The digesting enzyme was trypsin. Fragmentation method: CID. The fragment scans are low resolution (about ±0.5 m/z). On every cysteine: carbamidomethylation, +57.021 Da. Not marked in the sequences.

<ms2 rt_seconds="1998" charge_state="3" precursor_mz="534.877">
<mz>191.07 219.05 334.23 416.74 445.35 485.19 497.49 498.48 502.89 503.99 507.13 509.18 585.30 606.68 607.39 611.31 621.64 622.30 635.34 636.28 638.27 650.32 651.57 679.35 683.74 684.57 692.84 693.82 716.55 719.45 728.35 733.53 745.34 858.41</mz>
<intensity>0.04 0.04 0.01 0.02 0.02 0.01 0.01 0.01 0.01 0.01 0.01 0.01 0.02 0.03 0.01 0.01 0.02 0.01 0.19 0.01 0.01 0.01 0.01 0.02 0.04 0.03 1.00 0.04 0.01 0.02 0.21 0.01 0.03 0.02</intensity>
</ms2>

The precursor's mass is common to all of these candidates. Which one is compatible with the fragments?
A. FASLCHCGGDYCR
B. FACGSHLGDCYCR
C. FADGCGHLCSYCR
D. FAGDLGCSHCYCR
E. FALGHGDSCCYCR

Option C. Ion matches (b and y): 5 for A, 4 for B, 10 for C, 6 for D and 6 for E.

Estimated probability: 99%
Peaks accounted for: 692.84 is y11++, 728.35 is y12++ or y5-NH3+, 635.34 is y10++, 191.07 is a2+, 683.74 is y11-H2O++, 219.05 is b2+, 606.68 is y9++, 585.30 is y4+